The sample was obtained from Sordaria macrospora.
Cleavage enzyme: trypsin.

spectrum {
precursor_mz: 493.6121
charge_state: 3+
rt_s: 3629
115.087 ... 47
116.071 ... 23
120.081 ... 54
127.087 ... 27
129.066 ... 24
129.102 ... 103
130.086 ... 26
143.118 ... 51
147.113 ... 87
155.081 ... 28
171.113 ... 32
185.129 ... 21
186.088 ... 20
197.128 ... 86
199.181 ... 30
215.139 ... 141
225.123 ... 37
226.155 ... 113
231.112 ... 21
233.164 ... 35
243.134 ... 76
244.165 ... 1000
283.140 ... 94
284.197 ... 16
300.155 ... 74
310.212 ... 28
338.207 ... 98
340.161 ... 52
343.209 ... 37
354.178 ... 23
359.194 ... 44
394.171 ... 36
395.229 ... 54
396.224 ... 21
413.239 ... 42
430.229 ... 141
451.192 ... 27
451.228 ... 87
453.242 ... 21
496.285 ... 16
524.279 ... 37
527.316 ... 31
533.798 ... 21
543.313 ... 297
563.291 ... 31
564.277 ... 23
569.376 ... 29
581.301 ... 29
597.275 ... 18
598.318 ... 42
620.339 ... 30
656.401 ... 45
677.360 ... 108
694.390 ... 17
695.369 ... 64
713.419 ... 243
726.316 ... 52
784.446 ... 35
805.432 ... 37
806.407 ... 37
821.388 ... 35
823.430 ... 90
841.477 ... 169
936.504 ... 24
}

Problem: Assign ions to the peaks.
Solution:
y1	147.113
y2	244.165
y3	359.194
y4	430.229
y5	543.313
y6	656.401
y7	713.419
y9	841.477
y11 2+	533.798
b2	243.134
b4	413.239
b7	695.369
b9	823.430
y1-H2O	129.102
y1-NH3	130.086
y2-H2O	226.155
b2-H2O	225.123
b3-H2O	338.207
b4-H2O	395.229
b6-H2O	620.339
b7-H2O	677.360
b9-NH3	806.407
a2	215.139
internal GP-CO	127.087
internal GA	129.066
internal LG-CO	143.118
internal GP	155.081
internal LG	171.113
internal LA	185.129
internal QG	186.088
internal GPQ	283.140
internal LLG	284.197
internal LAD	300.155
internal GPQG	340.161
internal PQGA	354.178
internal LGPQ	396.224
internal PQGAGL	524.279

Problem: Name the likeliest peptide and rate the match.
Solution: ELLGPQGAGLLADPK, confident

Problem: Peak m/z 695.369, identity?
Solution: At m/z 695.369: b7, corresponding to the first 7 residues (ELLGPQG), charge 1+.

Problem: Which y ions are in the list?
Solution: y1, y2, y3, y4, y5, y6, y7, y9 and y11.